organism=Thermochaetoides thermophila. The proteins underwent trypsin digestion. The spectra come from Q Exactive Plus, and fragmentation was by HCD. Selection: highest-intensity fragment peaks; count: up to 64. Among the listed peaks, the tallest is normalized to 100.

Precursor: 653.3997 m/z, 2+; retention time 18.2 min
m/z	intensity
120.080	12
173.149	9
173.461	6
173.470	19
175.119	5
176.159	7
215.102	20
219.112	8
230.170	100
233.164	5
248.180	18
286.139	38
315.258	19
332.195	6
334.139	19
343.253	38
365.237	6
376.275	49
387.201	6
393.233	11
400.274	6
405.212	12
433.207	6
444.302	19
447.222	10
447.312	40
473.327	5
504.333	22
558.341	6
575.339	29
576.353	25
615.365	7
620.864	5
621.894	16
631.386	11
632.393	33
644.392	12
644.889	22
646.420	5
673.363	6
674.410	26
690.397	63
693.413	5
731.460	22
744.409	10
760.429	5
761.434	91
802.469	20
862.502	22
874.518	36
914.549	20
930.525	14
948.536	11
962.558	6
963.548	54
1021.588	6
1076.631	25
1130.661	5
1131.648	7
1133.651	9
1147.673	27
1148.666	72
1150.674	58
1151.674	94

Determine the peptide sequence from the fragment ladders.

With a charge of 2+, the precursor at m/z 653.3997 amounts to 1304.785 Da as a neutral molecule.

y ions: C-terminus first, starting mass water plus a proton (19.018):
y1 376.275: +357.257 = K(+229.16)
y2 504.333: +128.058 = Q
y3 632.393: +128.060 = Q
y4 731.460: +99.067 = V
y5 862.502: +131.042 = M
y6 963.548: +101.046 = T
How far from the last y ion to MH+? 342.24 = L/I with the terminal +229.16

b series read N-terminus first; origin at a proton (1.007):
b1 343.253: +342.246 = L/I with the terminal +229.16
b2 444.302: +101.049 = T
b3 575.339: +131.037 = M
b4 674.410: +99.071 = V
b5 802.469: +128.059 = Q
b6 930.525: +128.056 = Q
From the final b ion to the whole peptide (MH+ minus water): 357.26 = K(+229.16)

The matching sequence is [+229.1629]-LTMVQQK[+229.1629], which has a calculated mass of 1304.789 Da. The ladders do not distinguish L from I.

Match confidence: 0.99
Marked peaks: 376.275 is y1 +K[+229.1629] | 504.333 is y2 +Q | 632.393 is y3 +Q | 731.460 is y4 +V | 862.502 is y5 +M | 963.548 is y6 +T | 343.253 is b1 +[+229.1629]-L | 444.302 is b2 +T | 575.339 is b3 +M | 674.410 is b4 +V | 802.469 is b5 +Q | 930.525 is b6 +Q | 615.365 is y3-NH3 | 315.258 is a1 | 644.392 is p-H2O++ | 644.889 is p-NH3++ | 230.170 is intact tag